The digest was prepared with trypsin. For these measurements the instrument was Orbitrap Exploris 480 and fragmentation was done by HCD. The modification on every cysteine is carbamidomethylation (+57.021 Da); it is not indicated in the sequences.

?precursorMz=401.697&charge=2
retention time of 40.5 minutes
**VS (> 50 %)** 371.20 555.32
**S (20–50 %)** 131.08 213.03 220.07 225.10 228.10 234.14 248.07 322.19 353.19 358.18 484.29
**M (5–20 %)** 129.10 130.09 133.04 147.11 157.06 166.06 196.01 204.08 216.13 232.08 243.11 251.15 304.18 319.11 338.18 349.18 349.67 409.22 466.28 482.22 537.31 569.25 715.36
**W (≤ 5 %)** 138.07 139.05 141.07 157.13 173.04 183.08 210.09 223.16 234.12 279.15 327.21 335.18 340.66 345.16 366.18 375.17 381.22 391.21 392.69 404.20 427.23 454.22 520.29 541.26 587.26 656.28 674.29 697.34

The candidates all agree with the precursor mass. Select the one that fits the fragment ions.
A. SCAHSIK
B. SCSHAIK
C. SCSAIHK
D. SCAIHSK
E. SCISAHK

(D)

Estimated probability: 99%
Identified fragments: 129.10 y1-H2O | 130.09 y1-NH3 | 133.04 imm C(cam) | 147.11 y1 | 204.08 internal CA-CO | 216.13 y2-H2O | 220.07 a2 | 223.16 internal IH-CO | 225.10 internal HS | 232.08 internal CA | 234.14 y2 | 248.07 b2 | 251.15 internal IH | 319.11 b3 | 322.19 internal AIH | 338.18 internal IHS | 345.16 internal CAI | 349.18 y6-H2O++ | 349.67 y6-NH3++ | 353.19 y3-H2O | 358.18 y6++ | 371.20 y3 | 392.69 precursor-H2O++ | 409.22 internal AIHS | 466.28 y4-H2O | 482.22 internal CAIH | 484.29 y4 | 537.31 y5-H2O | 541.26 a5 | 555.32 y5 | 569.25 b5 | 656.28 b6 | 697.34 y6-H2O | 715.36 y6